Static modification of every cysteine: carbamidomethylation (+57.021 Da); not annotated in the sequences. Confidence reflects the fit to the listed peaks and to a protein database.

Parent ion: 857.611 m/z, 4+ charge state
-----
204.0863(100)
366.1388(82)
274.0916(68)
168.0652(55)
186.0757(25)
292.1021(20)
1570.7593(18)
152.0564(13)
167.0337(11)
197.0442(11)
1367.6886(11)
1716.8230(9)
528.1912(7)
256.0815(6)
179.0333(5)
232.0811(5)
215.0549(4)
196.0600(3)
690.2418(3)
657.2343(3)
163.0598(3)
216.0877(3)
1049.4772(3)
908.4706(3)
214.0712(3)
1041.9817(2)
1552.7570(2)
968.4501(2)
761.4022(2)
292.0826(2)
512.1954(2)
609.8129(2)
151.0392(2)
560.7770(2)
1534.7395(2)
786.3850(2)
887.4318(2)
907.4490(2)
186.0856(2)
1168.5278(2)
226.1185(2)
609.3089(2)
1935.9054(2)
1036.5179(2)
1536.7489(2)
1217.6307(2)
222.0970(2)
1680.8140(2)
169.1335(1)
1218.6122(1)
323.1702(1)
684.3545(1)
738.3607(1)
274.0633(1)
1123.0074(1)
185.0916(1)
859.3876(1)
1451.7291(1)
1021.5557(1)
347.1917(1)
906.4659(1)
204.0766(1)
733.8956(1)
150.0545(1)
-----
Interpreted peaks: [(347.1917, "y(3) +AEK"), (761.4022, "y(7)"), (908.4706, "y(8) +F"), (1021.5557, "y(9) +L"), (168.0652, "oxonium HexNAc-2H2O"), (186.0757, "oxonium HexNAc-H2O"), (204.0863, "oxonium HexNAc"), (274.0916, "oxonium NeuAc-H2O"), (292.1021, "oxonium NeuAc"), (366.1388, "oxonium HexHexNAc"), (512.1954, "oxonium HexHexNAcFuc"), (528.1912, "oxonium Hex2HexNAc"), (657.2343, "oxonium HexHexNAcNeuAc"), (684.3545, "Y0++"), (887.4318, "Y2++"), (968.4501, "Y3++"), (1049.4772, "Y4++"), (1367.6886, "Y0"), (1570.7593, "Y1"), (1716.8230, "Y1+Fuc"), (1935.9054, "Y3")]
Proposed sequence: N(HexNAc4Hex5Fuc1NeuAc1)MTLFSDLVAEK
ID confidence: high, 90%
Formula: C139H227N19O77S | Theoretical neutral mass: 3426.4152 Da | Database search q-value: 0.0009 | Observed mass: 3426.415 Da | Residues the ladder does not order: N1-T3, S6-V9, A10-K12

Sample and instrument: The enzyme used for digestion was trypsin. Fragmentation was carried out by HCD.